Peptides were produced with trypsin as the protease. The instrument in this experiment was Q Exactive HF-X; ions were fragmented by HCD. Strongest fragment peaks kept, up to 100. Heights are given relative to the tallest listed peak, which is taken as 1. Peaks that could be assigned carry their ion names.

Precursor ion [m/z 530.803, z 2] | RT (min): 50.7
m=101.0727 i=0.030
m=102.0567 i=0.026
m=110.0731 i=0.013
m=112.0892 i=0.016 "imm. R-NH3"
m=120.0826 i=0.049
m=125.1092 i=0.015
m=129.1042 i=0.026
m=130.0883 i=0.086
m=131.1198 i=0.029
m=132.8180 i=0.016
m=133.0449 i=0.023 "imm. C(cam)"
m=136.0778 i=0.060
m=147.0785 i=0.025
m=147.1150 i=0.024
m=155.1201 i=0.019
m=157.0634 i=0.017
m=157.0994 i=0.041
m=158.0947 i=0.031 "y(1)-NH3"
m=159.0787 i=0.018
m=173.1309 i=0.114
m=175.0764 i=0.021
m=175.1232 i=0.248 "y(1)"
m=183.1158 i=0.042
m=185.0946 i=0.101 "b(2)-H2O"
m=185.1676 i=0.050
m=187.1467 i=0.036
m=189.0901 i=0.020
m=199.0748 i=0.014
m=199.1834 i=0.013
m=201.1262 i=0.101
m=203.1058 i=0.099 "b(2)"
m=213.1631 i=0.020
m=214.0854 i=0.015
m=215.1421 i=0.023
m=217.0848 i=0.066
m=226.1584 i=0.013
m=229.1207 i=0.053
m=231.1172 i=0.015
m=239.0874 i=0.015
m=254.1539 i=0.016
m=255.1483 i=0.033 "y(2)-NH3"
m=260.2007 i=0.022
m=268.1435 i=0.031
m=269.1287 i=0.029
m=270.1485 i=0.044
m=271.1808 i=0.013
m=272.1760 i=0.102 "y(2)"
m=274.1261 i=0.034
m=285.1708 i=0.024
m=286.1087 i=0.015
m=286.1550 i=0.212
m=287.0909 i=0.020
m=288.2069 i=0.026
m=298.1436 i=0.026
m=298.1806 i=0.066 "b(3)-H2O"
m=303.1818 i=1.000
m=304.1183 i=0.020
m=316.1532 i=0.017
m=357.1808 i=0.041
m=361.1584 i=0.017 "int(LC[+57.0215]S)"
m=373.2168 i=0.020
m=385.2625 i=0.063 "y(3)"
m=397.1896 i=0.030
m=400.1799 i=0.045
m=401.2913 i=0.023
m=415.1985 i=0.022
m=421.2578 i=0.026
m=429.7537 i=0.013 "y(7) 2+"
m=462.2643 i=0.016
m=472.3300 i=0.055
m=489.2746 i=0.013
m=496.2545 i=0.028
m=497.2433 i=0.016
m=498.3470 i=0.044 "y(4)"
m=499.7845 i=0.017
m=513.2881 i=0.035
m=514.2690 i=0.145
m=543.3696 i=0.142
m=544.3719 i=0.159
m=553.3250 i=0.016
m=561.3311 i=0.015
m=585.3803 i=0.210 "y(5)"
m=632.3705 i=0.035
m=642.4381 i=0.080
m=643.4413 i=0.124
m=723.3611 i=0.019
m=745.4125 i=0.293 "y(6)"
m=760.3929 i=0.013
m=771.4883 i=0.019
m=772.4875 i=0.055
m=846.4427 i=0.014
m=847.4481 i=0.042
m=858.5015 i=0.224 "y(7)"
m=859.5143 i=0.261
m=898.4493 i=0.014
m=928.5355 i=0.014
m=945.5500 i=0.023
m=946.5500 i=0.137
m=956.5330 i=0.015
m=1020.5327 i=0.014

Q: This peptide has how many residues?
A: The peptide is 9 residues long.

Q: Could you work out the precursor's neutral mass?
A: Applying (m/z − 1.00728) × 2 yields 1059.591 Da.

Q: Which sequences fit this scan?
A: TTLC[+57.0215]SLLPR
Estimated probability: 0.99
Further peaks fit a co-eluting peptide: LSSEVAAILR (2+), giving b(2) 201.1262, y(2) 288.2069, y(3) 401.2913, y(4) 472.3300, y(5) 543.3696, y(6) 642.4381, y(7) 771.4883, y(9) 945.5500